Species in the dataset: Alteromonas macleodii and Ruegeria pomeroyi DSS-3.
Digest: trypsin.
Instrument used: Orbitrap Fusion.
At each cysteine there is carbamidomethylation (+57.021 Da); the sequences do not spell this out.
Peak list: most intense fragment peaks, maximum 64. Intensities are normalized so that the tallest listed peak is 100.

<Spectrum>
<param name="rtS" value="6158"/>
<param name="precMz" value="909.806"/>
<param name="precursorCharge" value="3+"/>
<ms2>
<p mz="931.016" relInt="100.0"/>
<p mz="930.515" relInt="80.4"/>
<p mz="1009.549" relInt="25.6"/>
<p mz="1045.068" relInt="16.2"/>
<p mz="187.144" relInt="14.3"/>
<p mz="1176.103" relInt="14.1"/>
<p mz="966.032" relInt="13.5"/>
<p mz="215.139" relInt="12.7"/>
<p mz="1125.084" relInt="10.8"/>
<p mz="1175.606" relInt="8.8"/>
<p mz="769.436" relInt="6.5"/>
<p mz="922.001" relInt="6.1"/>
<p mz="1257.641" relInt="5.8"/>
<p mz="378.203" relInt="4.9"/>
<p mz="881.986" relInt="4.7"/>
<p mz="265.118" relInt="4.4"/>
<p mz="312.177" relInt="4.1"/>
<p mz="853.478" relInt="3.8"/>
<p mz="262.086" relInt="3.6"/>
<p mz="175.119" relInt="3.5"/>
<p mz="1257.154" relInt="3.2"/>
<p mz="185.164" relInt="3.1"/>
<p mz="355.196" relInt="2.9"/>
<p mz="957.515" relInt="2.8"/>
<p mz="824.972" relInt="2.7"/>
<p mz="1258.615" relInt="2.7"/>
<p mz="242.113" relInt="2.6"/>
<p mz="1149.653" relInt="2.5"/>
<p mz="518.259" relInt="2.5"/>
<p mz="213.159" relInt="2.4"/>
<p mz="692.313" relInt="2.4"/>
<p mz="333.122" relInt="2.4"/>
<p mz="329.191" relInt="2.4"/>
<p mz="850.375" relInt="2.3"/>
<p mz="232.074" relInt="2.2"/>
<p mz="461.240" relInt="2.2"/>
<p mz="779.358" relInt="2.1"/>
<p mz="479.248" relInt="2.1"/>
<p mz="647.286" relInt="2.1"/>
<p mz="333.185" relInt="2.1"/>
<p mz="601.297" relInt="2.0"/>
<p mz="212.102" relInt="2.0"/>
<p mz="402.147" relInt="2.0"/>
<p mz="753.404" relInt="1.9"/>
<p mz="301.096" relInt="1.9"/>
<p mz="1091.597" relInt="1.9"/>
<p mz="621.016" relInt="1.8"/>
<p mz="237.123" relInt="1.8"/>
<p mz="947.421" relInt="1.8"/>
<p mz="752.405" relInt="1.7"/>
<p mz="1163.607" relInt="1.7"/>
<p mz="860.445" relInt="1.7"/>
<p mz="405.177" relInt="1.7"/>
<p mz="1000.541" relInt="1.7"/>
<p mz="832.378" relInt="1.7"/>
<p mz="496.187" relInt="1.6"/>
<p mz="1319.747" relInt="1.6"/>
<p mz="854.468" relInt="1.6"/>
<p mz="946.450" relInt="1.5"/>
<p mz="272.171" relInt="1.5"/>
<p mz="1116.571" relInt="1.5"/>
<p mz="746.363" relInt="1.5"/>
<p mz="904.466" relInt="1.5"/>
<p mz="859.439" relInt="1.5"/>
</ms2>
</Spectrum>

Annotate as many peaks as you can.
y1 175.119
y2 272.171
y3 329.191
y7 769.436
y16++ 824.972
y17++ 853.478
y18++ 881.986
y19++ 930.515
y20++ 966.032
y21++ 1009.549
y22++ 1045.068
y23++ 1125.084
y24++ 1175.606
b2 215.139
b3 378.203
b4 479.248
y7-NH3 752.405
y11-NH3 1149.653
y13-NH3 1319.747
y19-NH3++ 922.001
y20-NH3++ 957.515
y21-H2O++ 1000.541
y23-NH3++ 1116.571
b4-H2O 461.240
b6-H2O 692.313
b8-H2O 850.375
b9-H2O 947.421
a2 187.144
PGG internal 212.102
CA internal 232.074
YT-CO internal 237.123
GPS internal 242.113
TC internal 262.086
YT internal 265.118
TCA internal 333.122
YTCA internal 496.187
y19++ isotope 931.016
y24++ isotope 1176.103

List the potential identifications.
TLYTCASAPGGPSQGIGALRPPVFGPR, probability 99%

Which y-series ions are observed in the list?
y1, y2, y3, y7, y16, y17, y18, y19, y20, y21, y22, y23 and y24.

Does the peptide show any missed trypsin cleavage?
None present.

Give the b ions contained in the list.
b2, b3 and b4.

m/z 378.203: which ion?
The m/z 378.203 peak is b3, meaning the first 3 residues (TLY), charge 1+.